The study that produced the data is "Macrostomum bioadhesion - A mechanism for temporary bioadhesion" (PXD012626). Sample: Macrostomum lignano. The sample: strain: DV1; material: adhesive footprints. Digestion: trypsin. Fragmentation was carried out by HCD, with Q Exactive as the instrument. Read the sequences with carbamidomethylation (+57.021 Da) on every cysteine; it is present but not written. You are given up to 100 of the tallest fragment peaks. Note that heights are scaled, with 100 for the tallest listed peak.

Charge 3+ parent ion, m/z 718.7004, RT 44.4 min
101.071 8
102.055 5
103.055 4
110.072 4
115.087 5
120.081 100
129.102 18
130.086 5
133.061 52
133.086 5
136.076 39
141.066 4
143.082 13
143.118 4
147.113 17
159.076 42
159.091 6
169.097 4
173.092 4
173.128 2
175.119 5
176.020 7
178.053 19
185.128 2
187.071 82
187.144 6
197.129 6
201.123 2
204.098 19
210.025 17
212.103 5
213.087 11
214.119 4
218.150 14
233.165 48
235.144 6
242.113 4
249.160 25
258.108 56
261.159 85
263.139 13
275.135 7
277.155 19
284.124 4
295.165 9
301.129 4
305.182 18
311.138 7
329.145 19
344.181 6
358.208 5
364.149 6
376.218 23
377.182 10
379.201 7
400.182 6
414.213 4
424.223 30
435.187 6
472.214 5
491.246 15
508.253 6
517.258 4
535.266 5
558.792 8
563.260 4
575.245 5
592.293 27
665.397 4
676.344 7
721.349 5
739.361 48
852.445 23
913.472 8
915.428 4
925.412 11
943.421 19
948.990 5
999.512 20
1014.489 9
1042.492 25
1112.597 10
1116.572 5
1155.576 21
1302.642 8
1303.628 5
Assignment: DAAAAADRNSVLFLFTDASAK
Confidence in the match: 99%
Other possibilities: none
PTMs: none
Molecular formula: C94H148N26O32
Error: +1.9 ppm
Cleavages seen: 15 of 20
Observed mass: 2153.079 Da
Peaks accounted for: 115.087: internal-AA-CO; 120.081: immonium F; 129.102: y1-H2O; 130.086: y1-NH3; 143.082: internal-AA; 147.113: y1; 159.076: a2; 187.071: b2; 201.123: y2-NH3; 214.119: internal-AAA; 218.150: y2; 233.165: internal-LF-CO; 258.108: b3; 261.159: internal-LF; 305.182: y3; 311.138: b4-H2O; 329.145: b4; 358.208: y4-H2O; 364.149: internal-FTD; 376.218: y4; 400.182: b5; 435.187: internal-FTDA; 472.214: b10²⁺; 491.246: y5; 592.293: y6; 721.349: y7-H2O; 739.361: y7; 852.445: y8; 913.472: y17²⁺; 915.428: a10; 925.412: b10-H2O; 943.421: b10; 948.990: y18²⁺; 999.512: y9; 1014.489: a11; 1042.492: b11; 1112.597: y10; 1155.576: b12; 1302.642: b13